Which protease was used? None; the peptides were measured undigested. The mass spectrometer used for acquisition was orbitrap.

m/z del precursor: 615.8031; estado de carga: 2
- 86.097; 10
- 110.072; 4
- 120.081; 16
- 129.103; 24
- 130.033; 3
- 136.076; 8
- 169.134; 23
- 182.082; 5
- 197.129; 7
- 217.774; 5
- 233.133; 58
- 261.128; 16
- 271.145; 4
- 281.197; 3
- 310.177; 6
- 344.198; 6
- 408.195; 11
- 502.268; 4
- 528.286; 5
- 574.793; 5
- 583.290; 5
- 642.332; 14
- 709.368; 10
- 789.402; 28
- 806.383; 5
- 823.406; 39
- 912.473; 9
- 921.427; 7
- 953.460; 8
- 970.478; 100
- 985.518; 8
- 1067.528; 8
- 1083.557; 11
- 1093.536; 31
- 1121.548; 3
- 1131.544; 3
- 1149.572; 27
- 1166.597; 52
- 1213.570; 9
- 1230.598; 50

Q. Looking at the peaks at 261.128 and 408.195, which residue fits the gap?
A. Measured gap 147.067 versus residue mass 147.068: a match to phenylalanine (F).

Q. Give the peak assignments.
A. [(182.08, "y(1)+"), (310.18, "y(2)+"), (709.37, "y(5)+"), (823.41, "y(6)+"), (970.48, "y(7)+"), (1083.56, "y(8)+"), (261.13, "b(2)+"), (408.20, "b(3)+"), (921.43, "b(7)+"), (806.38, "y(6)-NH3+"), (953.46, "y(7)-NH3+"), (197.13, "b(2)-CH4SO+"), (344.20, "b(3)-CH4SO+"), (985.52, "b(8)-CH4SO+"), (233.13, "a(2)+"), (1230.60, "prec+"), (86.10, "imm L/I"), (120.08, "imm F"), (136.08, "imm Y")]

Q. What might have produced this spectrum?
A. M(+15.99)LFNNREKY [99%]

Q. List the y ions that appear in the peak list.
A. y1, y2, y5, y6, y7 and y8.